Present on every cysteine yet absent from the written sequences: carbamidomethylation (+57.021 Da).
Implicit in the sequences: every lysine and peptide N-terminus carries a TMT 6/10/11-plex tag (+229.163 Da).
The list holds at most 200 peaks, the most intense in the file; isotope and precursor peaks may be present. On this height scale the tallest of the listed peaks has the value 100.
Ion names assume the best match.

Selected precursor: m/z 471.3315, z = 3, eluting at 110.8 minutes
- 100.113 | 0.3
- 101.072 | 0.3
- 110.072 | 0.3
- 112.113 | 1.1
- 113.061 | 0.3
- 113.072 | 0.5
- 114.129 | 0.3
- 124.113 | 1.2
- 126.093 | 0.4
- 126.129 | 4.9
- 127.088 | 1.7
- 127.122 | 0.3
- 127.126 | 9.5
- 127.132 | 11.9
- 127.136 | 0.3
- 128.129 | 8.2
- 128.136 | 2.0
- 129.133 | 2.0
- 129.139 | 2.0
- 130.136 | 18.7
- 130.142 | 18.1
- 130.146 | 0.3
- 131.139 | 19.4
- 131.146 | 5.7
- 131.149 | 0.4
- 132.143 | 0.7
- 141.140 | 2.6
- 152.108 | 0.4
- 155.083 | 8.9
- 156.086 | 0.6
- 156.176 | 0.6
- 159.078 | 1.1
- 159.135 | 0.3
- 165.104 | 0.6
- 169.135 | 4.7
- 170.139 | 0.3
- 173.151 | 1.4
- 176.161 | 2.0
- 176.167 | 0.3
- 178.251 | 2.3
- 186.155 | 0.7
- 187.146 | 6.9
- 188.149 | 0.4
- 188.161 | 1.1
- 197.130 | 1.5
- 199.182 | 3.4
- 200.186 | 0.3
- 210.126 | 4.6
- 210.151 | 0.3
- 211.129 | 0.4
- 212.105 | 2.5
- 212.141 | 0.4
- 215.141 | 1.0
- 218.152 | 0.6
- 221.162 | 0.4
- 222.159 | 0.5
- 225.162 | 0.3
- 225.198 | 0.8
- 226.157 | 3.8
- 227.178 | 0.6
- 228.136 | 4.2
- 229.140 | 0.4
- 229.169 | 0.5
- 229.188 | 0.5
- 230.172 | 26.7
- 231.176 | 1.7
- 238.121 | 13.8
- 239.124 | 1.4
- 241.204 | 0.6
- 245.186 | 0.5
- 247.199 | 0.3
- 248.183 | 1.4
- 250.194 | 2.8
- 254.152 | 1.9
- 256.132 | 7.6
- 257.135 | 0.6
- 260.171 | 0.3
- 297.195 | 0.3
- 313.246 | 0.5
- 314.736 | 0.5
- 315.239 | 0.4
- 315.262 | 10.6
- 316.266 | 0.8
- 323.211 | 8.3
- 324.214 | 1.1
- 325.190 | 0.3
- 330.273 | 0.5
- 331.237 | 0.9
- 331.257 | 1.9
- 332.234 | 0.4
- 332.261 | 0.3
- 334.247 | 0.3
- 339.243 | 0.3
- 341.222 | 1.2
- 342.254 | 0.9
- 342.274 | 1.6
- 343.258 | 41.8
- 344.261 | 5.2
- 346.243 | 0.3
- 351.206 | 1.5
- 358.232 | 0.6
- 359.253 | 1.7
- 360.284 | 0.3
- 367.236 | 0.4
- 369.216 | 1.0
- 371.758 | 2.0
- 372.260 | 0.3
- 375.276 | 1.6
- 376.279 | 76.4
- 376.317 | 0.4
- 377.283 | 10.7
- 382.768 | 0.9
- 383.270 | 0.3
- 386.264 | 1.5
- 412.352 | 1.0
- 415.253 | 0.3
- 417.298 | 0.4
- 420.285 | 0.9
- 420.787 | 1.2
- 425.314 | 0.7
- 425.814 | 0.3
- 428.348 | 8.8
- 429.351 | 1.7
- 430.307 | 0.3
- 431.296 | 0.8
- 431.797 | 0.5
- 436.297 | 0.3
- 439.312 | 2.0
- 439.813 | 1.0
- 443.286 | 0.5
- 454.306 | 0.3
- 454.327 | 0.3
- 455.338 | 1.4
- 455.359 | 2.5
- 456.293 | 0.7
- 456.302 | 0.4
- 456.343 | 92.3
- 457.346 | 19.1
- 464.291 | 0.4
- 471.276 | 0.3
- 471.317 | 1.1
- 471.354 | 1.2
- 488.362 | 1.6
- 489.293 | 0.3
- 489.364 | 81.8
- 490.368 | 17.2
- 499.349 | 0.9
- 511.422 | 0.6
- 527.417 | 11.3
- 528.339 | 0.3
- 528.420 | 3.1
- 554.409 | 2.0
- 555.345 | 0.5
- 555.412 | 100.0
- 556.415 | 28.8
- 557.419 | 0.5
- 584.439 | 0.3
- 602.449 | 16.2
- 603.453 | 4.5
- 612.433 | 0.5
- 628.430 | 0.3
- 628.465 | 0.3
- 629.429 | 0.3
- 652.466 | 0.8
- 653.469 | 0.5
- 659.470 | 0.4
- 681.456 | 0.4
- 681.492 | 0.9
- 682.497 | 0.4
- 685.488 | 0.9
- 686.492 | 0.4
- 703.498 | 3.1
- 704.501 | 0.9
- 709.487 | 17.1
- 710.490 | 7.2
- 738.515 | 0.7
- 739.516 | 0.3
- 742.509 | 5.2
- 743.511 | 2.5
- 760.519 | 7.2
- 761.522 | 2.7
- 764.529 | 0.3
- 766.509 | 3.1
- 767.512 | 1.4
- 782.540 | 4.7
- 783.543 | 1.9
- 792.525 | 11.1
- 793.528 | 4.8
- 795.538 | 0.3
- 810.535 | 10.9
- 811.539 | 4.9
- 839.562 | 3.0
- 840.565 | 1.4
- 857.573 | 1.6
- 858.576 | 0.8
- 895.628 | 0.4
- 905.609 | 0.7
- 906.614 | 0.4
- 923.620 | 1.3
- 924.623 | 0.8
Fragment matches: 126.129 [reporter ion], 127.088 [int. PG-CO], 127.122 [reporter ion], 127.126 [reporter ion], 127.132 [reporter ion], 127.136 [reporter ion], 128.129 [reporter ion], 128.136 [reporter ion], 129.133 [reporter ion], 129.139 [reporter ion], 130.136 [reporter ion], 130.142 [reporter ion], 130.146 [reporter ion], 131.139 [reporter ion], 131.146 [reporter ion], 131.149 [reporter ion], 132.143 [reporter ion M+1], 155.083 [int. PG], 156.086 [int. PG M+1], 159.078 [int. GT], 169.135 [int. VP-CO], 170.139 [int. VP-CO M+1], 187.146 [int. TL-CO], 188.149 [int. TL-CO M+1], 197.130 [int. VP], 199.182 [int. LL-CO], 200.186 [int. LL-CO M+1], 215.141 [int. TL], 227.178 [int. LL], 230.172 [cleaved tag], 231.176 [cleaved tag M+1], 238.121 [int. PGT-H2O], 239.124 [int. PGT-H2O M+1], 245.186 [y2++], 254.152 [int. VPG], 256.132 [int. PGT], 257.135 [int. PGT M+1], 315.262 [a1], 316.266 [a1 M+1], 343.258 [b1], 344.261 [b1 M+1], 359.253 [y1-NH3], 367.236 [int. LVPG], 369.216 [int. PGTL], 371.758 [y5-H2O++], 372.260 [y5-H2O++ M+1], 376.279 [y1], 377.283 [y1 M+1], 420.285 [y6-H2O++], 428.348 [a2], 429.351 [a2 M+1], 456.343 [b2], 457.346 [b2 M+1], 471.354 [y2-H2O], 489.364 [y2], 490.368 [y2 M+1], 527.417 [a3], 528.420 [a3 M+1], 555.412 [b3], 556.415 [b3 M+1], 557.419 [b3 M+2], 584.439 [y3-H2O], 602.449 [y3], 603.453 [y3 M+1], 652.466 [b4], 653.469 [b4 M+1], 681.492 [a5], 682.497 [a5 M+1], 685.488 [y4-H2O], 686.492 [y4-H2O M+1], 703.498 [y4], 704.501 [y4 M+1], 709.487 [b5], 710.490 [b5 M+1], 742.509 [y5-H2O], 743.511 [y5-H2O M+1], 760.519 [y5], 761.522 [y5 M+1], 782.540 [a6], 783.543 [a6 M+1], 792.525 [b6-H2O], 793.528 [b6-H2O M+1], 810.535 [b6], 811.539 [b6 M+1], 839.562 [y6-H2O], 840.565 [y6-H2O M+1], 857.573 [y6], 858.576 [y6 M+1], 895.628 [a7], 905.609 [b7-H2O], 906.614 [b7-H2O M+1], 923.620 [b7], 924.623 [b7 M+1]
Possible identities:
#1 LLVPGTLLK (99%)
Molecular formula: C62[13C]8H124N12[15N]2O15; Calculated monoisotopic mass: 1410.9580 Da; Precursor error: +10.4 ppm; Explained intensity: 89%; Backbone bonds with an ion: 8 of 8; Protein match: Acyl-CoA dehydrogenase domain protein (Dhaf_4530, B8FWN3); Organism: Desulfitobacterium hafniense

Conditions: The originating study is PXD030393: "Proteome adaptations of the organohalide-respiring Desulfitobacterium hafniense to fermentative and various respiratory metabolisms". Taxon: Desulfitobacterium hafniense DCB-2. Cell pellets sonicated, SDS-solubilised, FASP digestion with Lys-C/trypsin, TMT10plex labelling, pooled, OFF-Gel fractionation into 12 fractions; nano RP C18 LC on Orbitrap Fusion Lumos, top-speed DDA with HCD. The sample was digested using trypsin. The instrument was Orbitrap Fusion Lumos, and the fragmentation method was HCD.